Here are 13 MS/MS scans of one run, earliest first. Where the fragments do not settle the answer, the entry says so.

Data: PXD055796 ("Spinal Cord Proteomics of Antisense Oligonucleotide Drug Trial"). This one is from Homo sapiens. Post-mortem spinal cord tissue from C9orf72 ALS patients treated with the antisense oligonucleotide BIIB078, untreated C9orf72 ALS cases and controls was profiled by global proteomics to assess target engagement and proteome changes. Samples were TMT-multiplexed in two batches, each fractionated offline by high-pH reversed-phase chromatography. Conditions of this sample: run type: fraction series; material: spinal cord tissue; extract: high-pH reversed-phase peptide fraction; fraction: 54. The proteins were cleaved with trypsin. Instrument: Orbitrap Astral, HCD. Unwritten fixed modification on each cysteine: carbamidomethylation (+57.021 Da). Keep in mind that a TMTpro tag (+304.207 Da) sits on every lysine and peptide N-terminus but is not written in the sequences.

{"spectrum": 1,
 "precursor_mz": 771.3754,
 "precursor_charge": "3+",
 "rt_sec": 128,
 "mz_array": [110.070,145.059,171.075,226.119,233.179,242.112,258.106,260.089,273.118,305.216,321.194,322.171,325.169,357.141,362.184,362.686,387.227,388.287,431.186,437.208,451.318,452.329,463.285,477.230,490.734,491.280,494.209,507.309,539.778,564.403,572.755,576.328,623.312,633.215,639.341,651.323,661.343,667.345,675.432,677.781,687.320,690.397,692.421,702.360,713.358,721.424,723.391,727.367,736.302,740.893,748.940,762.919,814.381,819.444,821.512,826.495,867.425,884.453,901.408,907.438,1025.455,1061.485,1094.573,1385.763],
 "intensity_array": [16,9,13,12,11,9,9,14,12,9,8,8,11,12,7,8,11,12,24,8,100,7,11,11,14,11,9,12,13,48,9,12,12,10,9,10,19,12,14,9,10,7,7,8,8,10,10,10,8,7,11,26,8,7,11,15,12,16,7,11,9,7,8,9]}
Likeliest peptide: TTCM[+15.9949]SSQGSDDEQIK via the M+1 peak (99%)
Mods: oxidation on M4; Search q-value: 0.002; Organism: Homo sapiens; Order taken from the database: T1-T2, S6-D11, E12-Q13
Ions assigned: {"260.089": "GSD internal", "273.118": "SQG internal", "305.216": "whole tag", "451.318": "y1", "507.309": "b2", "564.403": "y2", "639.341": "a3", "667.345": "b3", "675.432": "y3-NH3", "814.381": "b4", "821.512": "y4", "901.408": "b5"}

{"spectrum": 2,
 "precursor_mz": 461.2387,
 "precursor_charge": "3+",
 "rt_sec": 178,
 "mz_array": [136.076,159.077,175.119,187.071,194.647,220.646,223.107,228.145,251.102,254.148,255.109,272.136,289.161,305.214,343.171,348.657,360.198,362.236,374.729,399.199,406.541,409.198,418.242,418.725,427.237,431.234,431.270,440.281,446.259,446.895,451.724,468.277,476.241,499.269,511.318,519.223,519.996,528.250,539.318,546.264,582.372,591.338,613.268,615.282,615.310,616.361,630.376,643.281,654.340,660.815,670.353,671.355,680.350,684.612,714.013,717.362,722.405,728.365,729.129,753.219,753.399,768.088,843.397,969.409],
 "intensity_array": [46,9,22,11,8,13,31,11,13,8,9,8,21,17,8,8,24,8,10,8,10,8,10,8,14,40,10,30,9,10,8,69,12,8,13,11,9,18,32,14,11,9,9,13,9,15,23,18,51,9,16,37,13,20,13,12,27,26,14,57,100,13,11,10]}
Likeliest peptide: YADLS[-18.0106]DAANR (80%); alternatively YADLSD[-18.0106]AANR (5%)
Too few site-determining ions to place the modification firmly.
Organism: Homo sapiens
Ions assigned (best match): {"136.076": "imm(Y)", "175.119": "y1", "272.136": "y2-NH3", "289.161": "y2", "305.214": "whole tag", "343.171": "y3-NH3", "360.198": "y3", "431.234": "y4", "440.281": "a1", "468.277": "b1", "511.318": "a2", "528.250": "y5-H2O", "539.318": "b2", "546.264": "y5", "615.282": "y6", "654.340": "b3", "728.365": "y7", "843.397": "y8"}

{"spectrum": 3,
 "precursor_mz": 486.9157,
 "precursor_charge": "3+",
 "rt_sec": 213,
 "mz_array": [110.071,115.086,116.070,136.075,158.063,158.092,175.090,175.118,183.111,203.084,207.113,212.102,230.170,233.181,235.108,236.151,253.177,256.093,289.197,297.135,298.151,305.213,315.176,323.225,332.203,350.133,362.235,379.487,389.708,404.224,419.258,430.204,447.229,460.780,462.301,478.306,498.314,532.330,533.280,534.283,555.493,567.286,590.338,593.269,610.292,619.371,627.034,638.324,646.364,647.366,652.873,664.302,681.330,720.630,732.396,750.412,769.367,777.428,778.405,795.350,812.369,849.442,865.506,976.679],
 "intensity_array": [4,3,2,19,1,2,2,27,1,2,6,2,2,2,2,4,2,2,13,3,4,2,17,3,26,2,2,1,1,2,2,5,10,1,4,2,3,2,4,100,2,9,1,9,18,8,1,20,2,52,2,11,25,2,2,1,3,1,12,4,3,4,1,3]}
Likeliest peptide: GGDLMAYDR[+0.9840]R (90%)
Mods: citrullination on R9; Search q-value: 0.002; Organism: Homo sapiens; Order taken from the database: none
Ions assigned: {"136.075": "imm(Y)", "158.092": "y1-NH3", "175.090": "MA-CO internal", "175.118": "y1", "203.084": "MA internal", "207.113": "AY-CO internal", "235.108": "AY internal", "297.135": "y4-NH3++", "305.213": "whole tag", "315.176": "y2-NH3", "332.203": "y2", "350.133": "AYD internal", "362.235": "b1", "419.258": "b2", "430.204": "y3-NH3", "447.229": "y3", "534.283": "b3", "593.269": "y4-NH3", "610.292": "y4", "619.371": "a4", "647.366": "b4", "664.302": "y5-NH3", "681.330": "y5", "750.412": "a5", "778.405": "b5", "795.350": "y6-NH3", "812.369": "y6", "849.442": "b6"}

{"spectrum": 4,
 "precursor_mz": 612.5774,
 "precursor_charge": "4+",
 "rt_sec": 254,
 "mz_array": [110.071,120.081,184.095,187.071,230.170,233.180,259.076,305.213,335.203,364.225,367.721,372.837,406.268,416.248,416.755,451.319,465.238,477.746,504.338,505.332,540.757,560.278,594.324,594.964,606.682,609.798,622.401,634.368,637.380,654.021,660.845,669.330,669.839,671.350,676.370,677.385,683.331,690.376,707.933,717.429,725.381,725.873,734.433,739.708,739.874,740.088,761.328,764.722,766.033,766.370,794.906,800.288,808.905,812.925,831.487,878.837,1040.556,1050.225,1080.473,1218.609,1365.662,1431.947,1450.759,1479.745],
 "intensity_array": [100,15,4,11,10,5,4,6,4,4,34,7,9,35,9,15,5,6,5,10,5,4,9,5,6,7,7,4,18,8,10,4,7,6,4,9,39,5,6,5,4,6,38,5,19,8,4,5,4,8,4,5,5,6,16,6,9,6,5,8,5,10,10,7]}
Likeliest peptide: ERPTDEEGFLHPPGEK via the M+1 peak (90%)
Mods: only the fixed ones; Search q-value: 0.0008; Organism: Homo sapiens; Order taken from the database: E1-G8, G14-E15
Ions assigned: {"110.071": "imm(H)", "120.081": "imm(F)", "187.071": "EG internal", "305.213": "whole tag", "335.203": "b3-H2O++", "367.721": "y4++", "416.248": "y5++", "451.319": "y1", "609.798": "b8++", "637.380": "y3", "683.331": "b9++", "734.433": "y4", "739.874": "b10++", "831.487": "y5", "1365.662": "b9"}

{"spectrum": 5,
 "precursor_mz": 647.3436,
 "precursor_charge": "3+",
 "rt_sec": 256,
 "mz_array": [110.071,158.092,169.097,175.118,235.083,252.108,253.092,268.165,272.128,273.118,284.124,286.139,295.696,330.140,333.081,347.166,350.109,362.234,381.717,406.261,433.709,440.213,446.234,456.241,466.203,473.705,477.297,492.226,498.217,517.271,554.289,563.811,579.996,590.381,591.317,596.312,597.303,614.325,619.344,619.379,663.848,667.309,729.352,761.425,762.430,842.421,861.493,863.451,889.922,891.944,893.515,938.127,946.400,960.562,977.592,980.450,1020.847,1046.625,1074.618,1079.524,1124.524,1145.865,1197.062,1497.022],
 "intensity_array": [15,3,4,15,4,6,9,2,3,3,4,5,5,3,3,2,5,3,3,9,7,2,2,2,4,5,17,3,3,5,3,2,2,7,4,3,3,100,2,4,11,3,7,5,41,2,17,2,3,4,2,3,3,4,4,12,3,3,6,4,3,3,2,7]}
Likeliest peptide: TAIGDVVNHDPAVGDR (99%)
Mods: only the fixed ones; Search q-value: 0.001; Organism: Homo sapiens; Order taken from the database: G4-D5, G14-D15
Ions assigned: {"110.071": "imm(H)", "158.092": "y1-NH3", "169.097": "PA internal", "175.118": "y1", "252.108": "NH internal", "253.092": "HD internal", "268.165": "PAV internal", "273.118": "y2-NH3", "284.124": "DPA internal", "286.139": "IGD internal", "330.140": "y3-NH3", "347.166": "y3", "406.261": "b1", "433.709": "y8++", "440.213": "PAVGD internal", "446.234": "y4", "466.203": "VNHD internal", "477.297": "b2", "517.271": "y5", "590.381": "b3", "596.312": "y6-H2O", "597.303": "y6-NH3", "614.325": "y6", "663.848": "b10++", "667.309": "y13-NH3++", "729.352": "y7", "762.430": "b5", "861.493": "b6", "960.562": "b7", "980.450": "y9", "1074.618": "b8", "1079.524": "y10"}

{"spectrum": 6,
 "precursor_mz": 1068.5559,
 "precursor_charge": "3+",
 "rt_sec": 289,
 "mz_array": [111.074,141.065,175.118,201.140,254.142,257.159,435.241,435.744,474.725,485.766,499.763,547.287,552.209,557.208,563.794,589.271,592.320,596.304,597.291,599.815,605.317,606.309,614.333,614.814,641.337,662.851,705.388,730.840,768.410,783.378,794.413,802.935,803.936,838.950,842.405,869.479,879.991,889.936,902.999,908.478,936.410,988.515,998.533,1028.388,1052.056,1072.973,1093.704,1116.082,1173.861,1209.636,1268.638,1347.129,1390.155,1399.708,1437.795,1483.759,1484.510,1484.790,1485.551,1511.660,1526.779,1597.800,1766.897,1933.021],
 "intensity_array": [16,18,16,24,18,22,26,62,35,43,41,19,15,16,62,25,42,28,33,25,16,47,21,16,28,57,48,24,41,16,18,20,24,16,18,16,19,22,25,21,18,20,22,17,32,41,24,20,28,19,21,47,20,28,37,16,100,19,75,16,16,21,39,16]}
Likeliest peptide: AEGLGHEQTPLPAAQAQ[+0.9840]VQATGPEAGRGR via the M+1 peak (30%); alternatively AEGLGHEQTPLPAAQAQVQ[+0.9840]ATGPEAGRGR via the M+1 peak (25%); alternatively AEGLGHEQTPLPAAQ[+0.9840]AQVQATGPEAGRGR via the M+1 peak (20%)
Ions assigned (best match): {"175.118": "y1", "435.241": "b6++", "435.744": "b6++ 13C", "499.763": "b7++", "563.794": "b8++", "599.815": "y12++", "605.317": "b9-H2O++", "662.851": "b10++", "838.950": "b14++", "869.479": "b6", "988.515": "y20++", "998.533": "b7", "1399.708": "b26-NH3++", "1526.779": "y15", "1597.800": "y16"}

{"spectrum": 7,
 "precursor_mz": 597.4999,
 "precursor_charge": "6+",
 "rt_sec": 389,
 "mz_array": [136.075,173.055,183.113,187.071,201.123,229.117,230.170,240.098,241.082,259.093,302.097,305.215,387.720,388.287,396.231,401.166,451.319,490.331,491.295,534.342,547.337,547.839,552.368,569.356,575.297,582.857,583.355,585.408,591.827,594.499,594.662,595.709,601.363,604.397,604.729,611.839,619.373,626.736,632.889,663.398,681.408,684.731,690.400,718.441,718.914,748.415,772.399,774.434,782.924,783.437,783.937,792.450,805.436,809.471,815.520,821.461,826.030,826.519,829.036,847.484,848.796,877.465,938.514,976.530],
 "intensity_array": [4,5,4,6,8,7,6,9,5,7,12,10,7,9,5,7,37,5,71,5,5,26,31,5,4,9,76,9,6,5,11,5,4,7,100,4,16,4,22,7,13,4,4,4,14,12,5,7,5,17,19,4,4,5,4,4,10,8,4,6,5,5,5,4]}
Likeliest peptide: KEDIAVN[+0.9840]GEVEGKEEVEQETK via the M+2 peak (90%)
Mods: deamidation on N7; Organism: Homo sapiens; Order taken from the database: K1-D3, V10-V16
Ions assigned: {"173.055": "N[+0.9840]G internal", "187.071": "GE internal", "201.123": "DI-CO internal", "229.117": "DI internal", "241.082": "EE-H2O internal", "259.093": "EE internal", "302.097": "N[+0.9840]GE internal", "305.215": "whole tag", "396.231": "y4-H2O++", "401.166": "VN[+0.9840]GE internal", "451.319": "y1", "490.331": "GK internal", "491.295": "b3++", "547.839": "b4++", "552.368": "y2", "575.297": "y7-NH3++", "583.355": "b5++", "601.363": "EGK-H2O internal", "619.373": "EGK internal", "632.889": "b6++", "663.398": "y3-H2O", "681.408": "y3", "690.400": "b7++", "718.441": "VEGK internal", "718.914": "b8++", "748.415": "EGKE internal", "774.434": "b9-H2O++", "783.437": "b9++", "783.937": "b9++ 13C", "792.450": "y4-NH3", "809.471": "y4", "938.514": "y5"}

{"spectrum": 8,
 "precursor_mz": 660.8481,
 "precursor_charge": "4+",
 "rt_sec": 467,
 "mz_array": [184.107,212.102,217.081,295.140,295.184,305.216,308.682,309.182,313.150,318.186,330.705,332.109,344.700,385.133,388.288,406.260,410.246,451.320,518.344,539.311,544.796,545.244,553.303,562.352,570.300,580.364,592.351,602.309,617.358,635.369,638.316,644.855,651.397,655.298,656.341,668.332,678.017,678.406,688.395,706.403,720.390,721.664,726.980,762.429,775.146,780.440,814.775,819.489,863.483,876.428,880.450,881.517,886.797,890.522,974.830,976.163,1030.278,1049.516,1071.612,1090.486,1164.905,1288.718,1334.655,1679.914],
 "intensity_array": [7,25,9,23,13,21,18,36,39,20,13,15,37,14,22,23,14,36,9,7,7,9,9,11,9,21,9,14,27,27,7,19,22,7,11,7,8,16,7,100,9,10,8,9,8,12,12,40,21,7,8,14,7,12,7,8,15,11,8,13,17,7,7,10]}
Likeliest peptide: TQTAIASEDMPNTLT[-18.0106]EAEK (40%); alternatively TQTAIAS[-18.0106]EDMPNTLTEAEK (25%); alternatively TQTAIASE[-18.0106]DMPNTLTEAEK (10%); alternatively TQTAIASEDMPNT[-18.0106]LTEAEK (5%)
Too few site-determining ions to place the modification firmly.
Organism: Homo sapiens
Ions assigned (best match): {"184.107": "PN-CO internal", "212.102": "PN internal", "217.081": "SE internal", "295.140": "PNT-H2O internal", "305.216": "whole tag", "313.150": "PNT internal", "332.109": "SED internal", "406.260": "b1", "451.320": "y1", "539.311": "y7++", "562.352": "y2-H2O", "580.364": "y2", "617.358": "b3-H2O", "635.369": "b3", "638.316": "PNTLT[-18.0106]E internal", "644.855": "y9++", "651.397": "y3", "656.341": "precursor-H2O++++", "678.406": "a4", "688.395": "b4-H2O", "706.403": "b4", "762.429": "y4-H2O", "780.440": "y4", "819.489": "b5", "863.483": "y5", "890.522": "b6", "1288.718": "y9", "1334.655": "b10-H2O"}

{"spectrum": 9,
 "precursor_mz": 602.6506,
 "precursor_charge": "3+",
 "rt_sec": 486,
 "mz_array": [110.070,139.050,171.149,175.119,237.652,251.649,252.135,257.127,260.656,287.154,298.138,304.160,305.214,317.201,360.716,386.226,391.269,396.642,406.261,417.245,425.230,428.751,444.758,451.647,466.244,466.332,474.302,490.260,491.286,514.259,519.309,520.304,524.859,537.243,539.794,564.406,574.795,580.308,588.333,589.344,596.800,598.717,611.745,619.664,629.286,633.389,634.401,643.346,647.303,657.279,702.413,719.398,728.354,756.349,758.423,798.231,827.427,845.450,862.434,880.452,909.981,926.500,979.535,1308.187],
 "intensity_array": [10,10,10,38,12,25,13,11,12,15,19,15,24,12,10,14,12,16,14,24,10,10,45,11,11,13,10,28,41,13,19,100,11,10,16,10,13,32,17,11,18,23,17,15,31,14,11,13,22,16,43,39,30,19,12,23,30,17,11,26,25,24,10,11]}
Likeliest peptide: SQLSCVVVDD[-18.0106]IER (85%)
Mods: dehydration on D10; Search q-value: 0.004; Organism: Homo sapiens; Order taken from the database: S1-Q2, S4-C5
Ions assigned: {"175.119": "y1", "304.160": "y2", "305.214": "whole tag", "417.245": "y3", "514.259": "y4", "520.304": "b2", "629.286": "y5", "633.389": "b3", "702.413": "b4-H2O", "728.354": "y6", "827.427": "y7", "862.434": "b5-H2O", "880.452": "b5", "926.500": "y8", "979.535": "b6"}

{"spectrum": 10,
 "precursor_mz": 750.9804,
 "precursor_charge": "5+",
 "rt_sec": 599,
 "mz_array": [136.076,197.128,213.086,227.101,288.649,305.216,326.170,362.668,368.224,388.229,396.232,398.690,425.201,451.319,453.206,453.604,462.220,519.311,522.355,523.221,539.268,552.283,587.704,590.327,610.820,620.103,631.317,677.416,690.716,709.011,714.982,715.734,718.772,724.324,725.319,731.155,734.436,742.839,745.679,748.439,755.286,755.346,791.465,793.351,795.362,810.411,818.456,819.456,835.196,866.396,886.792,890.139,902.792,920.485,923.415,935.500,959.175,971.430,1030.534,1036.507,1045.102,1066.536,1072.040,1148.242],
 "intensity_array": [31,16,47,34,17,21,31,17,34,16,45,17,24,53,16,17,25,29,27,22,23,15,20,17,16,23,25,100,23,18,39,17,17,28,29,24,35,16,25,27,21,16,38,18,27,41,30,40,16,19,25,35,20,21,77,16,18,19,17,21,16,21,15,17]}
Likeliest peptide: SCDGAAGLPEVPAESSSSPPGSEVASLTQPEK via the M+1 peak (90%)
Mods: only the fixed ones; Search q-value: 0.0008; Organism: Homo sapiens; Order taken from the database: S1-C2, D3-G4, P9-Q29, P30-E31
Ions assigned: {"305.216": "whole tag", "326.170": "PEV internal", "451.319": "y1", "552.283": "b2", "677.416": "y3", "724.324": "b4", "795.362": "b5", "866.396": "b6", "923.415": "b7", "1036.507": "b8"}

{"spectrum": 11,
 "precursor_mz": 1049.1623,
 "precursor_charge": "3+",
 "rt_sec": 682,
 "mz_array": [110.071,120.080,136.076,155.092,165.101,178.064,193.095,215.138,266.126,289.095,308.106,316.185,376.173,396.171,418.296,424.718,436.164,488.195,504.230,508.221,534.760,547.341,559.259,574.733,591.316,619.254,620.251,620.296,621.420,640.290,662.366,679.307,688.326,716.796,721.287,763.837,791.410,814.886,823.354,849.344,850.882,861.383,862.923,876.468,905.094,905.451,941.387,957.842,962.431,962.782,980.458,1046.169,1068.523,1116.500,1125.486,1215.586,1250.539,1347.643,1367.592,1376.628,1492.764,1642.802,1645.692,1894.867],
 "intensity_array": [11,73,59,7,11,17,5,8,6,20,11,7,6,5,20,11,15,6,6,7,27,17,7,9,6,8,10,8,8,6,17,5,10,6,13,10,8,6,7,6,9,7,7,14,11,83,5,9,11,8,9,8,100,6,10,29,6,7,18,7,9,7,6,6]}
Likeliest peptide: LEDEGGYFCQLYTEDTHHQIATLT (90%)
Mods: only the fixed ones; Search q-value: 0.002; Organism: Homo sapiens; Order taken from the database: C9-Q10, L11-H18, Q19-T24
Ions assigned: {"110.071": "imm(H)", "120.080": "imm(F)", "136.076": "imm(Y)", "215.138": "y2-H2O", "266.126": "HQ internal", "289.095": "CQ internal", "308.106": "FC internal", "316.185": "y3-H2O", "376.173": "THH internal", "418.296": "b1", "436.164": "FCQ internal", "504.230": "THHQ internal", "547.341": "b2", "662.366": "b3", "791.410": "b4", "905.451": "b6", "1068.523": "b7", "1215.586": "b8", "1250.539": "b18++", "1642.802": "y14"}

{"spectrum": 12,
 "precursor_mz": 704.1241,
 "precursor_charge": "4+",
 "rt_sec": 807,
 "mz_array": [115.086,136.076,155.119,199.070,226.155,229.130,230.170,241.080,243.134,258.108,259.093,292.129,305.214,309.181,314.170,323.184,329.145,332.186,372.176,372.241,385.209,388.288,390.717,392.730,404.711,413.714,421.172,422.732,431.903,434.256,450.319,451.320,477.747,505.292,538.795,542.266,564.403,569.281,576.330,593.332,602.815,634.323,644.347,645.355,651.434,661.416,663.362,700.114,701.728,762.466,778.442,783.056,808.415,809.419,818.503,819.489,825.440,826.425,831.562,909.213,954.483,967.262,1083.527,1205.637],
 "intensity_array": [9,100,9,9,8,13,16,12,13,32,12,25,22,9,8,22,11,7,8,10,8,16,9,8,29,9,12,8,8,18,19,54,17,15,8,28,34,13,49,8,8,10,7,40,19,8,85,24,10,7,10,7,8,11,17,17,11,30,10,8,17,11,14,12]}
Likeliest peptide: EAASYQEALARLEEEGQ[-17.0265]SLK (70%)
Ions assigned: {"136.076": "imm(Y)", "199.070": "Q[-17.0265]S internal", "241.080": "EE-H2O internal", "243.134": "LE internal", "258.108": "QE internal", "259.093": "EE internal", "292.129": "YQ internal", "305.214": "whole tag", "314.170": "EAL internal", "329.145": "QEA internal", "372.176": "LEE internal", "385.209": "EALA internal", "421.172": "YQE internal", "434.256": "b1", "451.320": "y1", "505.292": "b2", "564.403": "y2", "576.330": "b3", "645.355": "b4-H2O", "651.434": "y3", "663.362": "b4", "762.466": "y4", "808.415": "b5-H2O", "819.489": "y5", "826.425": "b5", "954.483": "b6", "1083.527": "b7"}

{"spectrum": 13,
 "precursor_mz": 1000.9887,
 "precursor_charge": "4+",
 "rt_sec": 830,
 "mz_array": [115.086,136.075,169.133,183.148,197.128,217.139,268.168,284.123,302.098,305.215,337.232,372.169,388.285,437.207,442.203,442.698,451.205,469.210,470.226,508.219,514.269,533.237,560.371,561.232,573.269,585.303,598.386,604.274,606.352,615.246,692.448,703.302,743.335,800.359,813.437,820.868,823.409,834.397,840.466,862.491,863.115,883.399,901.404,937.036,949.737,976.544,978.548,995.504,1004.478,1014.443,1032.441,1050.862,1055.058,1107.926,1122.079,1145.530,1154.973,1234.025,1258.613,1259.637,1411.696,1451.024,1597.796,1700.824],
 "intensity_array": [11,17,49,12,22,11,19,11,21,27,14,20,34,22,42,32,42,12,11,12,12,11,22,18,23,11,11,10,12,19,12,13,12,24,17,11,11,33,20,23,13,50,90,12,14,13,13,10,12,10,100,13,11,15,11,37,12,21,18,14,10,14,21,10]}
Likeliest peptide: DYCGTMIIDGEEAPVAYTLDDTKPEGNYAAI (90%)
Mods: only the fixed ones; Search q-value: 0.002; Organism: Homo sapiens; Order taken from the database: D1-C3, D9-L19, D20-K23, P24-I31
Ions assigned: {"136.075": "imm(Y)", "268.168": "APV internal", "284.123": "PEG internal", "302.098": "DGE internal", "305.215": "whole tag", "561.232": "PEGNY internal", "743.335": "b3", "800.359": "b4", "834.397": "y8", "883.399": "b5-H2O", "901.404": "b5", "1014.443": "b6-H2O", "1032.441": "b6", "1145.530": "b7", "1258.613": "b8", "1597.796": "y12", "1700.824": "y29-H2O++"}